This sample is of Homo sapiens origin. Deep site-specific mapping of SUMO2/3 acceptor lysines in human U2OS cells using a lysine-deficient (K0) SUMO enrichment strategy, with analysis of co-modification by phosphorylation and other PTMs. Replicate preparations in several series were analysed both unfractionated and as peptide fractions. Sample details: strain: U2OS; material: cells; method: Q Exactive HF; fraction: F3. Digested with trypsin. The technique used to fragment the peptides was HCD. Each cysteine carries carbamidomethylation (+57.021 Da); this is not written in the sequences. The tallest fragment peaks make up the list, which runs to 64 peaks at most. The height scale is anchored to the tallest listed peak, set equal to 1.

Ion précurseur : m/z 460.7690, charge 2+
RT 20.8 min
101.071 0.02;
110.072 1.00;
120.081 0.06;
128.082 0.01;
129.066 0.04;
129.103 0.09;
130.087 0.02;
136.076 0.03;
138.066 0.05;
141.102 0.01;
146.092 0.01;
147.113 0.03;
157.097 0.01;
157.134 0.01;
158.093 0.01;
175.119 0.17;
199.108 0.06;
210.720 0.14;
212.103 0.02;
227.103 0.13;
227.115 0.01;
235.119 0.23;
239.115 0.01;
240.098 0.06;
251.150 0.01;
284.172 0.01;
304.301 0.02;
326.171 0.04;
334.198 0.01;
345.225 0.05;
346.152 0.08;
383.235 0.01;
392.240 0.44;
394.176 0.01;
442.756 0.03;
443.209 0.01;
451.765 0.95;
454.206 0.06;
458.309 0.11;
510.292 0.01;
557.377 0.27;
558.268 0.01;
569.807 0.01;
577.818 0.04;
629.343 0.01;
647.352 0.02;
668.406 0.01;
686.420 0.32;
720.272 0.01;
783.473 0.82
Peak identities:
- imm. H, 110.072
- y1-NH3, 158.093
- y1, 175.119
- PE-CO internal, 199.108
- PE internal, 227.103
- b2, 235.119
- PEV internal, 326.171
- y3, 345.225
- b3-H2O, 346.152
- y7-H2O(2+), 383.235
- y7(2+), 392.240
- precursor-H2O(2+), 451.765
- y4, 458.309
- PEVLA internal, 510.292
- y5, 557.377
- b6-H2O, 629.343
- b6, 647.352
- y6-H2O, 668.406
- y6, 686.420
- y7, 783.473
Peptide candidates: {"HPEVLAVR": "99%"}
Mods: none
Chemical formula: C41H69N13O11
Mass error: -0.5 ppm
Backbone bonds with an ion: 7 of 7
From protein: PR domain zinc finger protein 15 (PRDM15, P57071)
Residues: 882-889
Protein's organism: Homo sapiens